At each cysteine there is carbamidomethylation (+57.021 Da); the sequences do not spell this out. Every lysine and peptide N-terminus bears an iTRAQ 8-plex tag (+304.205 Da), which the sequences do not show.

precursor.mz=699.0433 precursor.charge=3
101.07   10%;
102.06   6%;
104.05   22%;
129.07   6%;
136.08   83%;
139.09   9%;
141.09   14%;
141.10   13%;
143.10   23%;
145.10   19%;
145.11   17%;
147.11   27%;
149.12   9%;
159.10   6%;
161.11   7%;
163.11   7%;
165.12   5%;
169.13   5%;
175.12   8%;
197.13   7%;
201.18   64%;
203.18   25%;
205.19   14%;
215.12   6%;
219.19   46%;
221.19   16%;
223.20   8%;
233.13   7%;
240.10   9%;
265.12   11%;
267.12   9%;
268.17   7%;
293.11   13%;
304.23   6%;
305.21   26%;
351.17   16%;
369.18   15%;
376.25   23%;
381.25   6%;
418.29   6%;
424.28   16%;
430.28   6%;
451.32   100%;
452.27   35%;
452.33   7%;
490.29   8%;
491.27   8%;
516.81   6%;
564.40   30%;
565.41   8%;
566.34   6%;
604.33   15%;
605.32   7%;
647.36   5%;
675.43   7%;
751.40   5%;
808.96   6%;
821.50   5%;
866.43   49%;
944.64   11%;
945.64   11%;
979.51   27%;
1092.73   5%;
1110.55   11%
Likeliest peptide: ANNFDLMYEQIK selected as M+1
Certainty: very strong
Molecular formula: C80[13C]14H148N22[15N]2O27S
Share of listed intensity explained: 42%
Source protein: phosphoribulokinase (prk, B0JPU3)
Location: 65-76
Species: Microcystis aeruginosa
Residues whose order the peaks leave open: E9-Q10
Fragment ions: 451.32 [y(1)+ +K], 564.40 [y(2)+ +I], 821.50 [y(4)+ +EQ], 376.25 [b(1)+ +A], 490.29 [b(2)+ +N], 604.33 [b(3)+ +N], 751.40 [b(4)+ +F], 866.43 [b(5)+ +D], 979.51 [b(6)+ +L], 1110.55 [b(7)+ +M], 675.43 [y(3)-NH3+], 101.07 [imm. Q], 102.06 [imm. E], 104.05 [imm. M], 136.08 [imm. Y], 305.21 [intact tag]

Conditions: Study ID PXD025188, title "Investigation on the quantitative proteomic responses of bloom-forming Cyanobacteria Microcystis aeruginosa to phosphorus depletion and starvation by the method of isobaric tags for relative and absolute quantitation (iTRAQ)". Derived from Microcystis aeruginosa. Recorded for this sample: strain: FACHB-905; material: cells; medium: BG-11 with varied phosphorus; time: 7 days; mixed conditions: phosphorus 5.4 mg/L (2 replicates), 0.054 mg/L (3 replicates), 0 mg/L (3 replicates); fraction: SCX fraction 5. Enzymatic digestion was performed using trypsin. How were the spectra acquired? On Q Exactive HF, using HCD.